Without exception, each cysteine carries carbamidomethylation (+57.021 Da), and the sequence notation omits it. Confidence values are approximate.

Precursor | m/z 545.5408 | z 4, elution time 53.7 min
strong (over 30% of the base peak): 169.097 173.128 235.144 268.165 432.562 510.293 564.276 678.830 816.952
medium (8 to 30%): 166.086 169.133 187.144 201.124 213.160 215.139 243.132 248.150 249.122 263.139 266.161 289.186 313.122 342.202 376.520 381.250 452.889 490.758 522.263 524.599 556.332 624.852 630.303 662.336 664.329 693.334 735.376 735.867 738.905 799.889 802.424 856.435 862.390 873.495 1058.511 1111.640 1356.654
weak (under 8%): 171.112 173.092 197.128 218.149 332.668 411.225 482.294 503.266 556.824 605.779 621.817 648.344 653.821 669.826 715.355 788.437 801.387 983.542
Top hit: SIPAVLEIPSK(+114.04)EHPYDAAK
Chance of being right: 99%
PTMs: a diglycine remnant of ubiquitin on K11
Precursor error: +0.9 ppm
Cleavages seen: 10 of 18
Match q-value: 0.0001
Protein: V-type proton ATPase subunit F (Atp6v1f, Q9D1K2)
Species: Mus musculus
Stretches of unproven order: S1-I2, P3-V5, S10-E12, P14-D16, A18-K19
Annotation: 678.83 y11(2+), 173.13 a2, 510.29 internal-PAVLE, 268.17 internal-PAV, 452.89 y11(3+), 1356.65 y11, 664.33 y6, 201.12 b2, 381.25 internal-IPAV, 693.33 internal-PSK(+114.04)EH, 630.30 y10(2+), 735.38 y12(2+), 289.19 y3, 856.44 y14(2+), 342.20 internal-VLE, 799.89 y13(2+), 801.39 y7, 332.67 y6(2+), 669.83 y11-H2O(2+), 218.15 y2

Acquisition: Biological source: Mus musculus. Sample details: material: macrophages; treatment: vehicle (PBS); extract: K-ε-GG ubiquitin remnant peptide enrichment. The sample was digested using trypsin. Acquisition details: instrument Q Exactive, fragmentation HCD.